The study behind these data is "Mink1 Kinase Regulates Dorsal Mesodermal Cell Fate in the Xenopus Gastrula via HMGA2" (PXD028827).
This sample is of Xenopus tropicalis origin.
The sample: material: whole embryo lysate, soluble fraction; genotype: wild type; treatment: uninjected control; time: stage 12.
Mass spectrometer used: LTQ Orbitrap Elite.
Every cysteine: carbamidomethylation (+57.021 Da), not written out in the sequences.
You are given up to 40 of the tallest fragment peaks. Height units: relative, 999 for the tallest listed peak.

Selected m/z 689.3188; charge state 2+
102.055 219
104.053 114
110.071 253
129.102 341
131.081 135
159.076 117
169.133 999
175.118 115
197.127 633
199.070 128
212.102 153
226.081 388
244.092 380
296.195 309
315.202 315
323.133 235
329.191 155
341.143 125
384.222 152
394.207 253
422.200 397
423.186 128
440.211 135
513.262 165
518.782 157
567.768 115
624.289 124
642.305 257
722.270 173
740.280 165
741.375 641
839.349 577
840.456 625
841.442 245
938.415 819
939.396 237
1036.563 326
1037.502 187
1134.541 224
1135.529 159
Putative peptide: ENPVVVEES(+79.97)PAK, secure
Modifications: phosphorylation on S9
Molecular formula: C56H93N14O24P
Calculated mass: 1376.6225 Da
Bonds covered: 6 of 11
Measured neutral mass: 1376.623 Da
Annotated peaks: 102.055 -> a1; 129.102 -> y1-H2O; 169.133 -> internal-PV-CO; 197.127 -> internal-PV; 212.102 -> internal-NP; 226.081 -> b2-H2O; 244.092 -> b2; 296.195 -> internal-PVV; 315.202 -> y3; 323.133 -> b3-H2O; 341.143 -> b3; 384.222 -> y4-H3PO4; 422.200 -> b4-H2O; 423.186 -> b4-NH3; 440.211 -> b4; 513.262 -> y5-H3PO4; 518.782 -> y10-H3PO4²⁺; 567.768 -> y10²⁺; 642.305 -> y6-H3PO4; 722.270 -> y6-H2O; 740.280 -> y6; 741.375 -> y7-H3PO4; 839.349 -> y7; 938.415 -> y8; 1036.563 -> y10-H3PO4; 1134.541 -> y10; 1135.529 -> y10 iso1